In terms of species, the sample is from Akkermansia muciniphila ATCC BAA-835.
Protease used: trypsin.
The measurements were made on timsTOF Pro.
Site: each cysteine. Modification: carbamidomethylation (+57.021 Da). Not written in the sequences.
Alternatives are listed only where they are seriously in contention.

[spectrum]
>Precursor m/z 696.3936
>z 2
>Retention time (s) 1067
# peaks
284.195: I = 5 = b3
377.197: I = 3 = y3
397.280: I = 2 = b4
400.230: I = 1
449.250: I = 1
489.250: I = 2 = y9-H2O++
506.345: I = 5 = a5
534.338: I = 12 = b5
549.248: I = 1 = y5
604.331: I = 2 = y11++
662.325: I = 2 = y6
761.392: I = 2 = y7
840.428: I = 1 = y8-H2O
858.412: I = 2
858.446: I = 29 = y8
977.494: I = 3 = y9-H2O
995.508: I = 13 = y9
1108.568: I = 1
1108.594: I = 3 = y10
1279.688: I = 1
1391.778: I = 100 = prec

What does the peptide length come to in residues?
A total of 13 residues.

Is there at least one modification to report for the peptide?
The answer is no.

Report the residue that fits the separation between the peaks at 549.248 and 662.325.
The separation is 113.077, consistent with leucine or isoleucine (L/I) at residue mass 113.084.

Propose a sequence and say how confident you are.
1. IAVLHPVLGDMAR - high, 99%

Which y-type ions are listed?
y3, y5, y6, y7, y8, y9, y10 and y11.